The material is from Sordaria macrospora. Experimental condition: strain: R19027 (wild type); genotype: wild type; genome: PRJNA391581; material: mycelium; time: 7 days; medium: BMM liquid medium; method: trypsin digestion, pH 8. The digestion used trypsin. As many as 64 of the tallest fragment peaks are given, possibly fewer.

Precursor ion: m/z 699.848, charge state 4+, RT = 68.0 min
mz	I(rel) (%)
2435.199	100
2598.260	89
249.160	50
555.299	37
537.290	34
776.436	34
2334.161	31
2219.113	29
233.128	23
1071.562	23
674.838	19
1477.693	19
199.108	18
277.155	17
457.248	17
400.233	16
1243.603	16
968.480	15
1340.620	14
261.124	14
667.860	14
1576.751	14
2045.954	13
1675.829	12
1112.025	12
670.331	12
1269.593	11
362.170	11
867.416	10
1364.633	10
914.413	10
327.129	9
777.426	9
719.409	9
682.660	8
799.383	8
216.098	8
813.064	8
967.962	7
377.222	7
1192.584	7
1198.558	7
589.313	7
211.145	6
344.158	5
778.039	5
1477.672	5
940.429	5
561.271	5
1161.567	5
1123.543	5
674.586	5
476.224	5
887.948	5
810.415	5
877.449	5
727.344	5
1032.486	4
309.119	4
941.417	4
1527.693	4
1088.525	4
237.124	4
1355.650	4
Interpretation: YLETNLQC[Carbamidomethyl]VVVHAAGNLDFDHPQR [probable, 90%]
Modified residues: carbamidomethylation on C8
Theoretical neutral mass: 2795.3449 Da
Matched intensity: 26%
Bond coverage: 14 of 23
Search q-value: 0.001
Protein: Peptidase S8/S53 domain-containing protein (SMACR_00009, A0A8S8ZDY1)
Residues: 831-854
Organism: Sordaria macrospora
Residues whose order the peaks leave open: Y1-L2, E3-N5, L6-Q7, G15-L17, F19-D20, P22-R24
Identified fragments:
- 400.233: y3
- 537.290: y4
- 799.383: y6
- 914.413: y7
- 1198.558: y10
- 1269.593: y11
- 1340.620: y12
- 1477.693: y13
- 1576.751: y14
- 1675.829: y15
- 887.948: y16++
- 967.962: y17++
- 1088.525: y19++
- 277.155: b2
- 1123.543: y9-H2O
- 2045.954: y18-NH3
- 249.160: a2
Apparently also in the isolation window: TPYTDYFRPIIADGDTGHGGLTAVMK (4+), giving b2 199.108, b3 362.170, y3 377.222, y7 719.409, y8 776.436, y11 1071.562, y13 1243.603, y21 2219.113, y22 2334.161, y23 2435.199, y24 2598.260